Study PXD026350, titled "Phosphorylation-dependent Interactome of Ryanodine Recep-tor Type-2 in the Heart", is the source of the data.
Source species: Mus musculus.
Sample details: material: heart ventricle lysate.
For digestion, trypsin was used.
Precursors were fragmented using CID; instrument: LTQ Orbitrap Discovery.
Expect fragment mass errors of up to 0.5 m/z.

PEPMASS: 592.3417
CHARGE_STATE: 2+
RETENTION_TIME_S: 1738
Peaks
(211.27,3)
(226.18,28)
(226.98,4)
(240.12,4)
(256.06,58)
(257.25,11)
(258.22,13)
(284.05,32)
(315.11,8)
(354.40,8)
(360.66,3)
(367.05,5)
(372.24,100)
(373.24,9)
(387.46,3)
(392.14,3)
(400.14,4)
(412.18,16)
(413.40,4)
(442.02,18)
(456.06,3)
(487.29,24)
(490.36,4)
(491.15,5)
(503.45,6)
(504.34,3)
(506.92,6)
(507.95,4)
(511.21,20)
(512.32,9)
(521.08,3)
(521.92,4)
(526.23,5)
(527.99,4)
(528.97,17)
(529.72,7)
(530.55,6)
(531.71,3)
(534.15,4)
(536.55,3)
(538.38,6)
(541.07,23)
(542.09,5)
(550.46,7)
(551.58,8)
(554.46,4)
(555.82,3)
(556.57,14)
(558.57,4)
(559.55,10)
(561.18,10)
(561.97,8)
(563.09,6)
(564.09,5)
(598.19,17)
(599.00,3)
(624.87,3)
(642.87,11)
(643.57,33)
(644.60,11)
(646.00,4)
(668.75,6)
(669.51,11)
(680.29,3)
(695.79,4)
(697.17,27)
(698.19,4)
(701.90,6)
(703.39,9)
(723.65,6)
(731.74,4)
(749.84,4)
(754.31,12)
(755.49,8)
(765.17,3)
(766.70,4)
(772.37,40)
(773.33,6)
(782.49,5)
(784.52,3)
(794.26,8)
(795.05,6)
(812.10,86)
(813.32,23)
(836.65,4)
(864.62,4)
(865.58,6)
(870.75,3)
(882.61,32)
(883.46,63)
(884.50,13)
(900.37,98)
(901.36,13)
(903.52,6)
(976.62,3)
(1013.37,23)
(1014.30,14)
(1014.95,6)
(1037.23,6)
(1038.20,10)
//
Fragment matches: y3 at 372.24; y4 at 487.29; y6 at 643.57; y7 at 772.37; y8 at 900.37; y9 at 1013.37; b2 at 284.05; b3 at 412.18; b4 at 541.07; b5 at 598.19; b6 at 697.17; b7 at 812.10; y7-H2O at 754.31; b6-NH3 at 680.29; b7-H2O at 794.26; a2 at 256.06; y3 M+1 at 373.24; b4 M+1 at 542.09; b5 M+1 at 599.00; y6 M+1 at 644.60; b6 M+1 at 698.19; y7 M+1 at 773.33; y8 M+1 at 901.36; y9 M+1 at 1014.30
Best candidate: (+57.02)-ILQEGVDPKK - 0.90
Molecular formula: C52H90N14O17 | Calculated monoisotopic mass: 1182.6608 Da | Precursor mass error: +6.8 ppm | Intensity explained: 53% | Cleavages seen: 7 of 9 | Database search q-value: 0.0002 | Source protein: Trifunctional enzyme subunit alpha, mitochondrial (Hadha, Q8BMS1) | Taxon: Mus musculus | Precursor neutral mass: 1182.669 Da | Order not fixed by the main ion series: P8-K10